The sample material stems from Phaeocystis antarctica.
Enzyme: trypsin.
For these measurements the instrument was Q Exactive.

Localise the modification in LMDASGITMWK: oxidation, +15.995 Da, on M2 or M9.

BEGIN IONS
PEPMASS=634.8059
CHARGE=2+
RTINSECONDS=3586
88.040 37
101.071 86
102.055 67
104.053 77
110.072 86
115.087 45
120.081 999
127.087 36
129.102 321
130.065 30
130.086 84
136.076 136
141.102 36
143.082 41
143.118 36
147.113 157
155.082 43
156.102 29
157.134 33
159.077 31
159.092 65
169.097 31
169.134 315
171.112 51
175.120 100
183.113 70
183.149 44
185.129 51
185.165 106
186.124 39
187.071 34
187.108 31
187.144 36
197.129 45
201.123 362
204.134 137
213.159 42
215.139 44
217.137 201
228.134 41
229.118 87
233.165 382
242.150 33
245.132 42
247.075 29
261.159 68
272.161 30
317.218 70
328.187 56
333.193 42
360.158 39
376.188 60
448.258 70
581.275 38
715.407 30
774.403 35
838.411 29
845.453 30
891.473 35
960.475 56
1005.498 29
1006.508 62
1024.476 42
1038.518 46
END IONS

LMDASGITM[+15.9949]WK, with M9 as the site. M9 accounts for b2 at 245.132, b3 at 360.158 and y9 at 1024.476, which M2 cannot do.

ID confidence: confident, 99%
Peak identities:
- 88.04: D immonium
- 104.05: M immonium
- 129.10: y1-H2O
- 130.09: y1-NH3
- 147.11: y1
- 159.09: W immonium
- 217.14: a2
- 245.13: b2
- 333.19: y2
- 360.16: b3
- 581.28: y4
- 838.41: y7
- 845.45: y8-CH4SO
- 960.48: y9-CH4SO
- 1024.48: y9